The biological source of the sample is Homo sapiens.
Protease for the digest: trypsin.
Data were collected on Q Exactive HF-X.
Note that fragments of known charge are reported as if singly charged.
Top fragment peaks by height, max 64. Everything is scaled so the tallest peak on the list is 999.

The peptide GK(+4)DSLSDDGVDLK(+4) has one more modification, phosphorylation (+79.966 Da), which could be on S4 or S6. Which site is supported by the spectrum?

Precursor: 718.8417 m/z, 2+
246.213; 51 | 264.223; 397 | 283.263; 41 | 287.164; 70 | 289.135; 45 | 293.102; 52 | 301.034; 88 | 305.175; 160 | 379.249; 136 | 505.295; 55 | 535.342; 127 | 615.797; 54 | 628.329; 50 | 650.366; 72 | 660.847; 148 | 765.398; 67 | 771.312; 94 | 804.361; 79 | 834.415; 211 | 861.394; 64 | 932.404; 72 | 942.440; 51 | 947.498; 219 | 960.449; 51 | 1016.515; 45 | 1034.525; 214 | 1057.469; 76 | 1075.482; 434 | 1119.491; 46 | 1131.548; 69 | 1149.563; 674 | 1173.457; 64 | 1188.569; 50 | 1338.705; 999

The location is S6: GK(+4)DSLS(ph)DDGVDLK(+4). Looking at b5 at 505.295 and y8 at 932.404, the match is with S6, not with S4.

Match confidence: confident, 99%
Peak identities:
  246.213 y2-18
  264.223 y2
  287.164 b3-18
  305.175 b3
  379.249 y3
  505.295 b5
  535.342 y5
  650.366 y6
  765.398 y7
  804.361 b8-98
  834.415 y8-98
  861.394 b9-98
  932.404 y8
  947.498 y9-98
  960.449 b10-98
  1034.525 y10-98
  1075.482 b11-98
  1149.563 y11-98
  1173.457 b11
  1188.569 b12-98